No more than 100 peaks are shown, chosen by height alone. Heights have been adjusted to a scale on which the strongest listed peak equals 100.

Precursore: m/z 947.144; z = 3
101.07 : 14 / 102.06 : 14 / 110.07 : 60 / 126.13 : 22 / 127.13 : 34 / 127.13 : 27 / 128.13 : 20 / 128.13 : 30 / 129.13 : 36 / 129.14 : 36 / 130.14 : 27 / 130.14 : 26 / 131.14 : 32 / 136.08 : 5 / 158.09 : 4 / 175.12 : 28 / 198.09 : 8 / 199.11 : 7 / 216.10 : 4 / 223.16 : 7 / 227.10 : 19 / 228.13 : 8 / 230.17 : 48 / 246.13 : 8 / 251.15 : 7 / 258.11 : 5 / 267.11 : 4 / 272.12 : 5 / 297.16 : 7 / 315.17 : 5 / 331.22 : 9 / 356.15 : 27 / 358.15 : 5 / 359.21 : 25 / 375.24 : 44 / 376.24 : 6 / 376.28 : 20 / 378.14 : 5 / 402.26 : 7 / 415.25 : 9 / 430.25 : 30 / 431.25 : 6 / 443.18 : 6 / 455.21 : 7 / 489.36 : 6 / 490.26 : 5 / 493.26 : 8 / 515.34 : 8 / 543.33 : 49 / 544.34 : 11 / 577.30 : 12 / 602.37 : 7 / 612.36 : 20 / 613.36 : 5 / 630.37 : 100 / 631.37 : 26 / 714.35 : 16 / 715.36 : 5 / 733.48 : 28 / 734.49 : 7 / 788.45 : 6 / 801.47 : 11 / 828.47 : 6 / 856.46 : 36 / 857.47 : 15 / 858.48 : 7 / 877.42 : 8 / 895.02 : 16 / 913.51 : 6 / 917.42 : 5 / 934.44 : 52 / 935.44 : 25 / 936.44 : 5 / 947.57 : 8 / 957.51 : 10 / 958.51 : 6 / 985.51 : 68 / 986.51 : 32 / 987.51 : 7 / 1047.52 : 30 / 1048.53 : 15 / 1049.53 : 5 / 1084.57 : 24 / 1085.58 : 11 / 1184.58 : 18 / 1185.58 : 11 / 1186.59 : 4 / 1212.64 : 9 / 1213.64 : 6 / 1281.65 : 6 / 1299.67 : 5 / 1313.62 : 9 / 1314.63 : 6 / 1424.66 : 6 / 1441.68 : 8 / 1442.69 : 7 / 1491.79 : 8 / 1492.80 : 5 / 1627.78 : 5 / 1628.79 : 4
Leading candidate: (tmt)-EALSPEEVQSVQEHLGYHSDSLR, 99%
Modifications: a TMT 6/10/11-plex tag on the N-terminus; Molecular formula: C119[13C]4H192N33[15N]O43; Calculated mass: 2838.3987 Da; Bonds covered: 20 of 22; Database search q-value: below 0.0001; Protein: Anamorsin (Ciapin1, Q8WTY4); Species: Mus musculus; Order not fixed by the main ion series: P5-E6, S21-L22
Assignments: y1 = 175.12, y3 = 375.24, y4 = 490.26, y5 = 577.30, y6 = 714.35, y7 = 877.42, y8 = 934.44, y9 = 1047.52, y10 = 1184.58, y11 = 1313.62, y12 = 1441.68, y14 = 1627.78, b1 = 359.21, b2 = 430.25, b3 = 543.33, b4 = 630.37, b6 = 856.46, b7 = 985.51, b8 = 1084.57, b9 = 1212.64, b10 = 1299.67, y1-NH3 = 158.09, y8-NH3 = 917.42, y12-NH3 = 1424.66, b4-H2O = 612.36, b10-H2O = 1281.65, a1 = 331.22, a2 = 402.26, a3 = 515.34, a4 = 602.37, a6 = 828.47, a7 = 957.51, internal QS-H2O = 198.09, internal PE-CO = 199.11, internal QS = 216.10, internal HL-CO = 223.16, internal PE = 227.10, internal VQ = 228.13, internal HL = 251.15, internal QE = 258.11, internal EH = 267.11, internal VQS-H2O = 297.16, internal VQS = 315.17, internal PEE = 356.15, internal GYH = 358.15, internal SPEE = 443.18, internal PEEV = 455.21, immonium Q = 101.07, immonium E = 102.06, immonium H = 110.07, immonium Y = 136.08, whole tag = 230.17, tag reporter = 126.13, tag reporter = 127.13, tag reporter = 127.13, tag reporter = 128.13, tag reporter = 128.13, tag reporter = 129.13, tag reporter = 129.14, tag reporter = 130.14, tag reporter = 130.14, tag reporter = 131.14, y3 isotope = 376.24, b2 isotope = 431.25, b3 isotope = 544.34, b4-H2O isotope = 613.36, b4 isotope = 631.37, y6 isotope = 715.36, b6 isotope = 857.47, b6 2nd isotope = 858.48, y8 isotope = 935.44, y8 2nd isotope = 936.44, a7 isotope = 958.51, b7 isotope = 986.51, b7 2nd isotope = 987.51, y9 isotope = 1048.53, y9 2nd isotope = 1049.53, b8 isotope = 1085.58, y10 isotope = 1185.58, y10 2nd isotope = 1186.59, b9 isotope = 1213.64, y11 isotope = 1314.63, y12 isotope = 1442.69, y14 isotope = 1628.79

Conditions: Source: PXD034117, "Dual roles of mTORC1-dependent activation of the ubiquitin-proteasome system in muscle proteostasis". Species: Mus musculus. Sample conditions: material: skeletal muscle. The protein sample was treated with trypsin for digestion. MS/MS acquired on Q Exactive HF.